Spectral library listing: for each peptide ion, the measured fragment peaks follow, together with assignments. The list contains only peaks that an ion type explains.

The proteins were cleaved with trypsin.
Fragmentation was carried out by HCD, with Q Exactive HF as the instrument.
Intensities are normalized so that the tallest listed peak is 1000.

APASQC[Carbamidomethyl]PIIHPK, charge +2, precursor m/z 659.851
1150.5974 511 = y10
1079.5598 501 = y9
1075.5292 509 = b10
992.5184 273 = y8
938.4788 226 = b9
864.4667 560 = y7
704.4518 821 = y6
650.8342 215 = precursor-H2O++
624.3290 796 = y11++
540.2838 132 = y9++
455.2261 140 = b5
381.2227 395 = y3
327.1663 209 = b4
251.1493 189 = int(IH)
244.1650 1000 = y2
240.1349 347 = b3
169.0965 638 = b2
147.1131 156 = y1
141.1021 394 = a2
133.0432 197 = immonium C(cam)
129.1022 668 = y1-H2O
110.0713 348 = immonium H
101.0719 132 = immonium Q
Confidence: high, 99%